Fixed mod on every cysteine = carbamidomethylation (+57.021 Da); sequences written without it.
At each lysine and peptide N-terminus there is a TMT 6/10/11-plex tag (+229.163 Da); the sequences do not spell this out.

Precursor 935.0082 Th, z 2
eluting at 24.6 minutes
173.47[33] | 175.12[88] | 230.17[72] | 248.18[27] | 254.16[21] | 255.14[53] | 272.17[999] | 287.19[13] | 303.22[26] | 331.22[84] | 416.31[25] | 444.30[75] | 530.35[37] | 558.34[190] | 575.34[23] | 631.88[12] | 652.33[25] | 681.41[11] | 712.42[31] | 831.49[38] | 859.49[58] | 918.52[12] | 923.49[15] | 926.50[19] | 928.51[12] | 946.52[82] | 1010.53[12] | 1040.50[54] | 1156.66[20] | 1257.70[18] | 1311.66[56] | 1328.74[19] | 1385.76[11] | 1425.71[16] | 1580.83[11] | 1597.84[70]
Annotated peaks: 175.12 [y1], 272.17 [y2], 923.49 [y9], 1010.53 [y10], 1311.66 [y13], 1425.71 [y14], 331.22 [b1], 444.30 [b2], 558.34 [b3], 712.42 [b5], 859.49 [b6], 946.52 [b7], 1156.66 [b9], 1257.70 [b10], 1328.74 [b11], 1385.76 [b12], 1597.84 [b14], 254.16 [y2-H2O], 255.14 [y2-NH3], 928.51 [b7-H2O], 303.22 [a1], 416.31 [a2], 530.35 [a3], 831.49 [a6], 918.52 [a7], 926.50 [parent-NH3++], 230.17 [whole tag]
Top hit: TLNPGFSPLTAGPDPR
Est. probability: 99%
Runners-up: none
Monoisotopic mass: 1867.9995 Da
Mass error: +1.3 ppm
Explained intensity: 91%
From protein: 2-methoxy-6-polyprenyl-1,4-benzoquinol methylase, mitochondrial (COQ5, G0S8V1)
Species: Chaetomium thermophilum
Order not shown by the fragments: P4-G5, P8-L9, P13-D14

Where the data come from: The specimen is from Thermochaetoides thermophila. The enzyme used for digestion was trypsin. Measured on Q Exactive Plus (HCD).